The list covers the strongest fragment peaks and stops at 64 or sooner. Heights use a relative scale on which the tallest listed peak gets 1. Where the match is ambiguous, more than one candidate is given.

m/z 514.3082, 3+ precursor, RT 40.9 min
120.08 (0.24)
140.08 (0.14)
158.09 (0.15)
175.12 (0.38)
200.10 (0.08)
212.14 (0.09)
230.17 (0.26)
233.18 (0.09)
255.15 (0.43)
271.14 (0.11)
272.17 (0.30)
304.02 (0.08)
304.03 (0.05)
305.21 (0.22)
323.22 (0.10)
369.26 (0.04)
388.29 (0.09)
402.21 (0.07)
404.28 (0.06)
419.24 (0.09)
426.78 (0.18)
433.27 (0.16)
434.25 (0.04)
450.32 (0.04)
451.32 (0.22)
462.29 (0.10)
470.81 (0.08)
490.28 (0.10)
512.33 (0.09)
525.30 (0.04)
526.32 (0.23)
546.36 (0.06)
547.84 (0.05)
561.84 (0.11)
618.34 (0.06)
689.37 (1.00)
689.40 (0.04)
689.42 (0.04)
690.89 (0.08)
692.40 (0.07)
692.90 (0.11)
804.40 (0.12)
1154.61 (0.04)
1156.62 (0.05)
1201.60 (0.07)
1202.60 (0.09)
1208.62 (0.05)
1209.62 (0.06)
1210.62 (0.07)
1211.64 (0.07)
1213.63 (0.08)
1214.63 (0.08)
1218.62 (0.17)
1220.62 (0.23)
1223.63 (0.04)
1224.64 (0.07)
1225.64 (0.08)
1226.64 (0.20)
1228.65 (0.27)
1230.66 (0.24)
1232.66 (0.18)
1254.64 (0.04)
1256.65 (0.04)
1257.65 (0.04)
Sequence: (+304.21)-K(+304.21)DAQAFPR
Confidence: confident, 99%
Runners-up: none found
Modified residues: a TMTpro tag on the N-terminus and a TMTpro tag on K1
Molecular formula: C57[13C]14H115N15[15N]4O18
Share of listed intensity explained: 48%
Neutral mass: 1539.903 Da
Residues whose order the peaks leave open: none
Interpreted peaks:
ion	m/z
imm. F	120.08
y1-NH3	158.09
y1	175.12
internal-AQ	200.10
y2-NH3	255.15
internal-AQA	271.14
y2	272.17
intact tag	305.21
b1²⁺	369.26
y3-NH3	402.21
y3	419.24
b2²⁺	426.78
b3²⁺	462.29
y4	490.28
b4²⁺	526.32
b5²⁺	561.84
y5	618.34
y6	689.37
y7	804.40

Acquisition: Organism of origin: Rattus norvegicus. Sample conditions: strain: Wistar (RjHan:WI), male; material: liver; fraction: 1. The proteins had been digested by trypsin. How were the spectra acquired? On Q Exactive HF, using HCD.